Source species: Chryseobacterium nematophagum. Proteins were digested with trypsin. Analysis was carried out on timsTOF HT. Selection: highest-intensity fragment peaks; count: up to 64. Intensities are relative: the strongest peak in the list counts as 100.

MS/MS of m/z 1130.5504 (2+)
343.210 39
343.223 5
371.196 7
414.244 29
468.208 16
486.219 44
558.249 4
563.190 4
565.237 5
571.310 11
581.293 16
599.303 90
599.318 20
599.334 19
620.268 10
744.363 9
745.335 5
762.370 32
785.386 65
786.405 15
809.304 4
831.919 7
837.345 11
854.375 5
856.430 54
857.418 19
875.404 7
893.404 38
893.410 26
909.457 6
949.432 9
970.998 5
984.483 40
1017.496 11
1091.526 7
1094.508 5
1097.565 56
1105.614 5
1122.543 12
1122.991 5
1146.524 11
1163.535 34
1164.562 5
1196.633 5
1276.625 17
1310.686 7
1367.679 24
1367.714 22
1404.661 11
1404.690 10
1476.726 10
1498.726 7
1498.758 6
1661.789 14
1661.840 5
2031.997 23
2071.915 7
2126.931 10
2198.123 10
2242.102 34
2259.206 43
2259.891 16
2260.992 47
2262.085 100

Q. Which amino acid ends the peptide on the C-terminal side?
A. Arginine (R)

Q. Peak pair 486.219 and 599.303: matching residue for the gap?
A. Observed difference: 113.084. Matching residue: leucine or isoleucine (L/I). Residue mass: 113.084.

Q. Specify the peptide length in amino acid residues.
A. Length: 21 residues.

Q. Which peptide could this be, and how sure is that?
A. EVQEIYMGNVLQAGEGQAPAR, confident

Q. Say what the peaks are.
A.
- b5, 599.303
- y8, 785.386
- y11, 1097.565
- y9, 856.430
- b4, 486.219
- y10, 984.483
- y3, 343.210
- b10, 1163.535
- b6, 762.370
- y4, 414.244
- b7, 893.410
- y19, 2031.997
- y14, 1367.714
- y6, 599.318
- b11, 1276.625
- b4-H2O, 468.208
- b5-H2O, 581.293
- b15, 1661.789
- b10-NH3, 1146.524
- a5, 571.310
- b12, 1404.690
- b6-H2O, 744.363
- b7-H2O, 875.404
- internal-QEI, 371.196
- y13, 1310.686
- y15, 1498.758
- y12, 1196.633
- b6-NH3, 745.335

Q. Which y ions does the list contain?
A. y3, y4, y6, y8, y9, y10, y11, y12, y13, y14, y15 and y19.

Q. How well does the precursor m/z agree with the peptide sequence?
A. m/z (calc) = 1130.5550; error = -4.0 ppm.